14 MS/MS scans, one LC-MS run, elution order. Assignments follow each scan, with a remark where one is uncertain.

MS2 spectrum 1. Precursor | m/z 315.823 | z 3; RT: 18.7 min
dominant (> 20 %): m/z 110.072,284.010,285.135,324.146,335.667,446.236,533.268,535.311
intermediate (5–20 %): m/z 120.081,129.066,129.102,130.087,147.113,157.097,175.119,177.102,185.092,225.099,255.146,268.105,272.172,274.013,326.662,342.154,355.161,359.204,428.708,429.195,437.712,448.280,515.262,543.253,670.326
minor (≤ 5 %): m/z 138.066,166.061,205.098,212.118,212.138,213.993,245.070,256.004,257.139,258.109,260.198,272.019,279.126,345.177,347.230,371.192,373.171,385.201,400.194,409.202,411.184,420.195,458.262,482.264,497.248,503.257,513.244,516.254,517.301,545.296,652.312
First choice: AGFHSSSPR
Estimated confidence: 0.99
Formula: C40H60N14O13
Matched intensity: 63%
Residues whose order the peaks leave open: none
Peak annotations: {"175.119": "y1", "272.172": "y2", "359.204": "y3", "446.236": "y4", "533.268": "y5", "670.326": "y6", "335.667": "y6^2", "409.202": "y7^2", "437.712": "y8^2", "129.066": "b2", "255.146": "y2-NH3", "515.262": "y5-H2O", "652.312": "y6-H2O", "326.662": "y6-H2O^2", "400.194": "y7-H2O^2", "428.708": "y8-H2O^2", "429.195": "y8-NH3^2", "157.097": "internal SP-CO", "177.102": "internal GF-CO", "185.092": "internal SP", "205.098": "internal GF", "225.099": "internal HS", "257.139": "internal FH-CO", "285.135": "internal FH", "342.154": "internal GFH", "110.072": "imm(H)", "120.081": "imm(F)"}

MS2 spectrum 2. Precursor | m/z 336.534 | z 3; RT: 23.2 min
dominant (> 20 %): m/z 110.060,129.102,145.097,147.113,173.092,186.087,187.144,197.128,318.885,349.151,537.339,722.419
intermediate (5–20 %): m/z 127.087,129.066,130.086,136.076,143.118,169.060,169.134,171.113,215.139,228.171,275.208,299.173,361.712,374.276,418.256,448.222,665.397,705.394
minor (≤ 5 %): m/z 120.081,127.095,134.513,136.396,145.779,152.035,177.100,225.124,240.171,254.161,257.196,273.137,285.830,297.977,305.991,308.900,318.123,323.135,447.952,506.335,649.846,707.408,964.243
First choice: ATIGQYVKK
Estimated confidence: 0.99
Formula: C46H78N12O13
Matched intensity: 80%
Residues whose order the peaks leave open: A1-T2
Peak annotations: {"147.113": "y1", "275.208": "y2", "374.276": "y3", "537.339": "y4", "665.397": "y5", "722.419": "y6", "361.712": "y6^2", "418.256": "y7^2", "173.092": "b2", "129.102": "y1-H2O", "130.086": "y1-NH3", "257.196": "y2-H2O", "705.394": "y6-NH3", "145.097": "a2", "143.118": "internal IG-CO", "171.113": "internal IG", "186.087": "internal GQ", "187.144": "internal TI-CO", "197.128": "internal TI-H2O", "215.139": "internal TI", "228.171": "internal VK", "299.173": "internal IGQ", "349.151": "internal GQY", "448.222": "internal GQYV", "136.076": "imm(Y)"}

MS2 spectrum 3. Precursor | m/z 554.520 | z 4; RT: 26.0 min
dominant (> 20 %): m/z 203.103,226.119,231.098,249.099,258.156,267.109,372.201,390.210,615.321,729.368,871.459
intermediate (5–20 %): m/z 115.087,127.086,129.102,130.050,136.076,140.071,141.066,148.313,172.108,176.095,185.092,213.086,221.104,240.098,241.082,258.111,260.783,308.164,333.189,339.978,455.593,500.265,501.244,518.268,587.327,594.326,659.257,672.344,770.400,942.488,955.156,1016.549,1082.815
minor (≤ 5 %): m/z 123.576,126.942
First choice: TELRIEEAGTEQEGGPQGGTR
Estimated confidence: 0.99
Formula: C89H147N29O37
Matched intensity: 65%
Residues whose order the peaks leave open: T1-E2, L3-E7, T10-E13, G19-R21
Peak annotations: {"333.189": "y3", "390.210": "y4", "518.268": "y5", "615.321": "y6", "308.164": "y6^2", "672.344": "y7", "729.368": "y8", "231.098": "b2", "871.459": "b7", "942.488": "b8", "500.265": "b9^2", "258.156": "y2-H2O", "372.201": "y4-H2O", "501.244": "y5-NH3", "213.086": "b2-H2O", "203.103": "a2", "226.119": "internal PQ", "240.098": "internal EQ-H2O", "258.111": "internal EQ"}

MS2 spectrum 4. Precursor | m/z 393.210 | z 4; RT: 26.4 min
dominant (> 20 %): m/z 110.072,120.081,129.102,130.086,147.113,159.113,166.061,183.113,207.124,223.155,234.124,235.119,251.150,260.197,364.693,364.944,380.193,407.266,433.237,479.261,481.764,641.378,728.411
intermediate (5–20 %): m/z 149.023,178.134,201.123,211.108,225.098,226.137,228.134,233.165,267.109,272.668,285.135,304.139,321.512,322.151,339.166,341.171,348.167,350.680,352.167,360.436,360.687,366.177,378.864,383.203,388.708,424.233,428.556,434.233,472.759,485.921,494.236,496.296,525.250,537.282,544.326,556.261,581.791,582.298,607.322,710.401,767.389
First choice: LHEVQ[Deamidated]PHSPHFLK
Estimated confidence: 0.55
Other possibilities: LHEVQPHSPHFLK isolated at M+1, probability 0.45
The 1 Da shift has two readings: isotope or deamidation.
Peak annotations under the best match: {"147.113": "y1", "260.197": "y2", "407.266": "y3", "544.326": "y4", "272.668": "y4^2", "641.378": "y5", "728.411": "y6", "433.237": "y7^2", "481.764": "y8^2", "321.512": "y8^3", "251.150": "b2", "380.193": "b3", "479.261": "b4", "129.102": "y1-H2O", "130.086": "y1-NH3", "710.401": "y6-H2O", "424.233": "y7-H2O^2", "472.759": "y8-H2O^2", "537.282": "y9-H2O^2", "223.155": "a2", "388.708": "prec-H2O^4", "207.124": "internal PH-CO", "225.098": "internal HS", "235.119": "internal PH", "267.109": "internal HE", "285.135": "internal HF", "304.139": "internal PHS-H2O", "322.151": "internal PHS", "348.167": "internal HEV-H2O", "366.177": "internal HEV", "556.261": "internal PHSPH", "110.072": "imm(H)", "120.081": "imm(F)"}

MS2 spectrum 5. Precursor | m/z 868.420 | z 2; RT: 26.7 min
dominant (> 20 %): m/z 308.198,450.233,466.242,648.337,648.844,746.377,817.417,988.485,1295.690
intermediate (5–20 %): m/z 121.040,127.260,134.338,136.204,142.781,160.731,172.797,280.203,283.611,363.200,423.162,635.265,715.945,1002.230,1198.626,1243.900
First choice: [Gln->pyro-Glu]-QNQSPPLGNAPQASTSR
Estimated confidence: 0.99
Formula: C71H114N24O27
Matched intensity: 80%
Residues whose order the peaks leave open: Q1-S4, P6-L7, P11-A13, T15-R17
Peak annotations: {"363.200": "y3", "450.233": "y4", "746.377": "y7", "817.417": "y8", "466.242": "y9^2", "988.485": "y10", "1198.626": "y12", "1295.690": "y13", "648.337": "y13^2", "423.162": "b4-H2O", "308.198": "internal PPL", "648.844": "y13^2 M+1"}

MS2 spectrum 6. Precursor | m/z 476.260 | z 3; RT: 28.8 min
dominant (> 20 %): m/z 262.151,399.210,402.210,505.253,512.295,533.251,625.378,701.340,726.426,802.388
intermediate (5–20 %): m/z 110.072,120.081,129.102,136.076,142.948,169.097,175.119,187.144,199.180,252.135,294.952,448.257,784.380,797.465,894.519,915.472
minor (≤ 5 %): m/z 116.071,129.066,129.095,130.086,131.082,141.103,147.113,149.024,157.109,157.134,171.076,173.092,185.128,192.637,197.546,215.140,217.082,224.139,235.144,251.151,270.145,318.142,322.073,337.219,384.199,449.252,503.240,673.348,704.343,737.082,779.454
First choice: RASSMPATLLHSR
Estimated confidence: 0.90
Formula: C59H103N21O18S
Matched intensity: 83%
Residues whose order the peaks leave open: R1-S4
Peak annotations: {"175.119": "y1", "262.151": "y2", "399.210": "y3", "512.295": "y4", "625.378": "y5", "726.426": "y6", "797.465": "y7", "894.519": "y8", "402.210": "b4", "533.251": "b5", "701.340": "b7", "802.388": "b8", "915.472": "b9", "157.109": "y1-H2O", "779.454": "y7-H2O", "384.199": "b4-H2O", "784.380": "b8-H2O", "505.253": "a5", "673.348": "a7", "141.103": "internal PA-CO", "169.097": "internal PA", "173.092": "internal AT", "187.144": "internal TL-CO", "215.140": "internal TL", "251.151": "internal LH", "252.135": "internal PAT-H2O", "270.145": "internal PAT", "110.072": "imm(H)"}

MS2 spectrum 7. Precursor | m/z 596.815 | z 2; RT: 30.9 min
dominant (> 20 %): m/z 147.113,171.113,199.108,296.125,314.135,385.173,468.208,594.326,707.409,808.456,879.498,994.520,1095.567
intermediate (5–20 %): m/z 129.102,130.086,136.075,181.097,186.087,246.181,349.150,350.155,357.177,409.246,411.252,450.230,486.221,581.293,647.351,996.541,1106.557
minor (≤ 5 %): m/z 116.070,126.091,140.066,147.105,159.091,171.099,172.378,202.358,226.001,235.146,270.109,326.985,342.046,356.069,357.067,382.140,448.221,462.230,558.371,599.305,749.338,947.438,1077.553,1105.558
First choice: PTDATIGQYVK
Estimated confidence: 0.99
Formula: C53H85N13O18
Matched intensity: 89%
Residues whose order the peaks leave open: G7-Q8
Peak annotations: {"147.113": "y1", "246.181": "y2", "409.246": "y3", "594.326": "y5", "707.409": "y6", "808.456": "y7", "879.498": "y8", "994.520": "y9", "1095.567": "y10", "199.108": "b2", "314.135": "b3", "385.173": "b4", "486.221": "b5", "599.305": "b6", "129.102": "y1-H2O", "130.086": "y1-NH3", "1077.553": "y10-H2O", "181.097": "b2-H2O", "296.125": "b3-H2O", "468.208": "b5-H2O", "581.293": "b6-H2O", "171.113": "a2", "357.177": "a4", "186.087": "internal GQ", "349.150": "internal GQY", "448.221": "internal GQYV", "136.075": "imm(Y)"}

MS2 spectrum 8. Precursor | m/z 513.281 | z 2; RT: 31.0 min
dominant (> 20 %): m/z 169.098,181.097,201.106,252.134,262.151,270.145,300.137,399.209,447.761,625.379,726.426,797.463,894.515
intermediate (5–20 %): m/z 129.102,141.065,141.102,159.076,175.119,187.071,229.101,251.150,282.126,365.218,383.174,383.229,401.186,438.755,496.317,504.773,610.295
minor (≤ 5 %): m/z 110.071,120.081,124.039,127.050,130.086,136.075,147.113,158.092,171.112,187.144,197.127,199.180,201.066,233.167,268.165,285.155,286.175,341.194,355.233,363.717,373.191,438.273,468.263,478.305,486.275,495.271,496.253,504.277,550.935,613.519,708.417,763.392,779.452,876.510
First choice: MPATLLHSR
Estimated confidence: 0.99
Formula: C44H76N14O12S
Matched intensity: 84%
Residues whose order the peaks leave open: none
Peak annotations: {"175.119": "y1", "262.151": "y2", "399.209": "y3", "625.379": "y5", "726.426": "y6", "363.717": "y6^2", "797.463": "y7", "894.515": "y8", "447.761": "y8^2", "229.101": "b2", "300.137": "b3", "401.186": "b4", "158.092": "y1-NH3", "495.271": "y4-NH3", "708.417": "y6-H2O", "779.452": "y7-H2O", "876.510": "y8-H2O", "438.755": "y8-H2O^2", "282.126": "b3-H2O", "383.174": "b4-H2O", "201.106": "a2", "373.191": "a4", "504.277": "prec-H2O^2", "504.773": "prec-NH3^2", "141.102": "internal PA-CO", "169.098": "internal PA", "251.150": "internal LH", "252.134": "internal PAT-H2O", "268.165": "internal ATL-H2O", "270.145": "internal PAT", "286.175": "internal ATL", "383.229": "internal PATL", "110.071": "imm(H)"}

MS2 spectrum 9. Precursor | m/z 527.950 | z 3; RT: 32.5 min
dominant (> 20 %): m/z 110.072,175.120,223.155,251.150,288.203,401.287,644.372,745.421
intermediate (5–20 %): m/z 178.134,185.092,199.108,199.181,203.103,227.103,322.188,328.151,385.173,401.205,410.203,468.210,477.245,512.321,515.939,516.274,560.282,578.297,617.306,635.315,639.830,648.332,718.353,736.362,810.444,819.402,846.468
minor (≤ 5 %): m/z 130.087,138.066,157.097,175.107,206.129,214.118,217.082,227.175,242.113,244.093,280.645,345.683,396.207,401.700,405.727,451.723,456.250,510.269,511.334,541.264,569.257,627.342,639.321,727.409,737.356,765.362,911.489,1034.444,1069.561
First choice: HLPETGTTTDQLLR
Estimated confidence: 0.90
Formula: C67H112N20O24
Matched intensity: 80%
Residues whose order the peaks leave open: H1-L2, P3-E4, D10-Q11
Peak annotations: {"175.120": "y1", "288.203": "y2", "401.287": "y3", "644.372": "y5", "745.421": "y6", "846.468": "y7", "251.150": "b2", "477.245": "b4", "578.297": "b5", "635.315": "b6", "736.362": "b7", "511.334": "y4-H2O", "512.321": "y4-NH3", "627.342": "y5-NH3", "727.409": "y6-H2O", "560.282": "b5-H2O", "280.645": "b5-H2O^2", "617.306": "b6-H2O", "718.353": "b7-H2O", "819.402": "b8-H2O", "410.203": "b8-H2O^2", "223.155": "a2", "175.107": "internal TT-CO", "185.092": "internal TT-H2O", "199.108": "internal PE-CO", "199.181": "internal LL-CO", "203.103": "internal TT", "217.082": "internal TD", "227.103": "internal PE", "227.175": "internal LL", "244.093": "internal DQ", "328.151": "internal PET", "385.173": "internal PETG", "110.072": "imm(H)"}

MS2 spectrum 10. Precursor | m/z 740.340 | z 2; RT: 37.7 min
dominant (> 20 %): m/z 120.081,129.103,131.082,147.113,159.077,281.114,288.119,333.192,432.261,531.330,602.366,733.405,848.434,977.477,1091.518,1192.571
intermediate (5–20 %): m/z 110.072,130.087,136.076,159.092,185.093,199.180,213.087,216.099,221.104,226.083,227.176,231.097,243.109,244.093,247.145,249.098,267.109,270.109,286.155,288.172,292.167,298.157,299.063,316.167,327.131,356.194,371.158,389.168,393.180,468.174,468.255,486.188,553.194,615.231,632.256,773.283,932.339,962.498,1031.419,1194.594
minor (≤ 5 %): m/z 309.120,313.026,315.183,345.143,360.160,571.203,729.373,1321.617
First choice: SAETNEDMAVVWK
Estimated confidence: 0.99
Formula: C63H98N16O23S
Matched intensity: 76%
Residues whose order the peaks leave open: S1-A2
Peak annotations: {"147.113": "y1", "333.192": "y2", "432.261": "y3", "531.330": "y4", "602.366": "y5", "733.405": "y6", "848.434": "y7", "977.477": "y8", "1091.518": "y9", "1192.571": "y10", "1321.617": "y11", "159.077": "b2", "288.119": "b3", "389.168": "b4", "632.256": "b6", "129.103": "y1-H2O", "130.087": "y1-NH3", "315.183": "y2-H2O", "316.167": "y2-NH3", "270.109": "b3-H2O", "371.158": "b4-H2O", "486.188": "b5-NH3", "615.231": "b6-NH3", "932.339": "b9-NH3", "131.082": "a2", "213.087": "internal ET-H2O", "216.099": "internal TN", "226.083": "internal NE-H2O", "231.097": "internal ET", "244.093": "internal NE", "286.155": "internal VW", "327.131": "internal ETN-H2O", "345.143": "internal ETN", "159.092": "imm(W)"}

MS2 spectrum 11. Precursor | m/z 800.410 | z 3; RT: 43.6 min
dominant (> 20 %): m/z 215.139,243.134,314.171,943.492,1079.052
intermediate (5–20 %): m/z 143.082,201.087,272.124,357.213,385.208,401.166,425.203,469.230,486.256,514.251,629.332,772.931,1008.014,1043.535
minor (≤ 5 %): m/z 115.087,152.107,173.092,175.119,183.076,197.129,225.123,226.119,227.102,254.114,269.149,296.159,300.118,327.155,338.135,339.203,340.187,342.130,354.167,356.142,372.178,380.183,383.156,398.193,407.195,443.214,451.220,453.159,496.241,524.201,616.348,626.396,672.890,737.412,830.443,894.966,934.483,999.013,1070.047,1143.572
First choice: LEAAEPEDAELTFGSGRPQLLR
Estimated confidence: 0.99
Formula: C104H167N29O36
Matched intensity: 88%
Residues whose order the peaks leave open: T12-R17, P18-L21
Peak annotations: {"175.119": "y1", "626.396": "y5", "616.348": "y11^2", "672.890": "y12^2", "737.412": "y13^2", "772.931": "y14^2", "830.443": "y15^2", "894.966": "y16^2", "943.492": "y17^2", "1008.014": "y18^2", "1043.535": "y19^2", "1079.052": "y20^2", "1143.572": "y21^2", "243.134": "b2", "314.171": "b3", "385.208": "b4", "514.251": "b5", "934.483": "y17-H2O^2", "999.013": "y18-H2O^2", "1070.047": "y20-H2O^2", "225.123": "b2-H2O", "296.159": "b3-H2O", "496.241": "b5-H2O", "215.139": "a2", "357.213": "a4", "486.256": "a5", "115.087": "internal AA-CO", "143.082": "internal AA", "173.092": "internal EA-CO", "183.076": "internal EA-H2O", "201.087": "internal EA", "226.119": "internal PQ", "227.102": "internal EP", "254.114": "internal EAA-H2O", "272.124": "internal EAA", "338.135": "internal EPE-H2O", "339.203": "internal PQL", "342.130": "internal PED", "356.142": "internal EPE", "401.166": "internal EAAE"}

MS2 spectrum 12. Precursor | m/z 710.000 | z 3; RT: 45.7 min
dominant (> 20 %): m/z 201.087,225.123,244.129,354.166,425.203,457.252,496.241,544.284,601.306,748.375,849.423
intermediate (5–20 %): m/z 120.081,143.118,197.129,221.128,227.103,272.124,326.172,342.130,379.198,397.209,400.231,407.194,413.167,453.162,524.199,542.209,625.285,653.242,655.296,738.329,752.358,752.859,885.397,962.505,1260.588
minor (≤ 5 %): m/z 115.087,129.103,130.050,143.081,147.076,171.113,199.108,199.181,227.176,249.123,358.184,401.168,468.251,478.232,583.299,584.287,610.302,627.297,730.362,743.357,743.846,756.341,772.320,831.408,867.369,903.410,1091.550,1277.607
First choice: [Gln->pyro-Glu]-QLEAAEPEDAELTFGSGRPQ
Estimated confidence: 0.99
Formula: C91H138N24O35
Matched intensity: 89%
Residues whose order the peaks leave open: Q1-L2, P7-E8, D9-A10
Peak annotations: {"147.076": "y1", "244.129": "y2", "400.231": "y3", "457.252": "y4", "544.284": "y5", "601.306": "y6", "748.375": "y7", "849.423": "y8", "962.505": "y9", "1091.550": "y10", "1277.607": "y12", "752.358": "y14^2", "225.123": "b2", "354.166": "b3", "425.203": "b4", "496.241": "b5", "625.285": "b6", "130.050": "y1-NH3", "227.103": "y2-NH3", "583.299": "y6-H2O", "730.362": "y7-H2O", "831.408": "y8-H2O", "1260.588": "y12-NH3", "743.357": "y14-H2O^2", "743.846": "y14-NH3^2", "407.194": "b4-H2O", "478.232": "b5-H2O", "197.129": "a2", "326.172": "a3", "397.209": "a4", "115.087": "internal AA-CO", "143.081": "internal AA", "201.087": "internal EA", "221.128": "internal TF-CO", "249.123": "internal TF", "272.124": "internal EAA", "342.130": "internal PED", "358.184": "internal GSGR", "401.168": "internal EAAE", "413.167": "internal PEDA", "542.209": "internal PEDAE", "655.296": "internal PEDAEL", "120.081": "imm(F)", "752.859": "y14^2 M+1"}

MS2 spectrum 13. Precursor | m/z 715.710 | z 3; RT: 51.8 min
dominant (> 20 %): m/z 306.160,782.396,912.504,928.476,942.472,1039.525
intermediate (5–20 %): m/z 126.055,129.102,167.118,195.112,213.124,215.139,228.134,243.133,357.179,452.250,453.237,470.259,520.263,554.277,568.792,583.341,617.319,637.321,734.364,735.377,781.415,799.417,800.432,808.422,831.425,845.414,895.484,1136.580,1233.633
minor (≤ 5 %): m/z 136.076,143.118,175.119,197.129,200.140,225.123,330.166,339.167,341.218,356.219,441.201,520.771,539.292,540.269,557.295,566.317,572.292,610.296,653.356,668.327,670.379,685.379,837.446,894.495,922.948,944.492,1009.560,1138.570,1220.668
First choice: IELNISEIPPPPPVEVDMR
Estimated confidence: 0.99
Formula: C96H157N23O30S
Matched intensity: 76%
Residues whose order the peaks leave open: I1-E2, P13-E15, V16-D17
Peak annotations: {"175.119": "y1", "306.160": "y2", "520.263": "y4", "845.414": "y7", "942.472": "y8", "1039.525": "y9", "1136.580": "y10", "568.792": "y10^2", "1233.633": "y11", "617.319": "y11^2", "243.133": "b2", "356.219": "b3", "470.259": "b4", "583.341": "b5", "670.379": "b6", "799.417": "b7", "912.504": "b8", "1009.560": "b9", "225.123": "b2-H2O", "452.250": "b4-H2O", "453.237": "b4-NH3", "566.317": "b5-NH3", "653.356": "b6-NH3", "781.415": "b7-H2O", "782.396": "b7-NH3", "894.495": "b8-H2O", "895.484": "b8-NH3", "215.139": "a2", "167.118": "internal PP-CO", "195.112": "internal PP", "197.129": "internal PV", "200.140": "internal LN-CO", "228.134": "internal LN", "330.166": "internal ISE", "339.167": "internal ELN-H2O", "341.218": "internal LNI", "357.179": "internal ELN", "540.269": "internal PVEVD", "637.321": "internal PPVEVD"}

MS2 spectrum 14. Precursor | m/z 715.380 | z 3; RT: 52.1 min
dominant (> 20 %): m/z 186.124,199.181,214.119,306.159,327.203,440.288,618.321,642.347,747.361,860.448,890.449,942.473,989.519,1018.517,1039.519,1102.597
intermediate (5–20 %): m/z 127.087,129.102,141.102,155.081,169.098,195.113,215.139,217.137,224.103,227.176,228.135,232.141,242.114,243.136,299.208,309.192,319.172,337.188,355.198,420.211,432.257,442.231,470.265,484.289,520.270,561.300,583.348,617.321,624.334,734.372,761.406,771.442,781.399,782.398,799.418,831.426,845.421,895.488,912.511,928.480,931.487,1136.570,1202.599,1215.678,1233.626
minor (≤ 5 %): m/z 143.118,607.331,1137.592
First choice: PGSISSLKQQ[Deamidated]VSALEGELSGR
Estimated confidence: 0.45
Other possibilities: PGSISSLKQ[Deamidated]QVSALEGELSGR, probability 0.35; PGSISSLKQQVSALEGELSGR isolated at M+1, probability 0.20
Peak annotations under the best match: {"232.141": "y2", "319.172": "y3", "432.257": "y4", "561.300": "y5", "618.321": "y6", "747.361": "y7", "860.448": "y8", "931.487": "y9", "1018.517": "y10", "155.081": "b2", "242.114": "b3", "355.198": "b4", "442.231": "b5", "642.347": "b7", "607.331": "b12^2", "224.103": "b3-H2O", "337.188": "b4-H2O", "624.334": "b7-H2O", "127.087": "a2", "214.119": "a3", "327.203": "a4"}
Probably co-isolated: IELNISEIPPPPPVEVDMR (3+), giving b2 243.136, y2 306.159, b4 470.265, b5 583.348, b7 799.418, y7 845.421, b8 912.511, y8 942.473, y9 1039.519, y11 1233.626

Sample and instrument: This one is from Homo sapiens. Fragmented using HCD.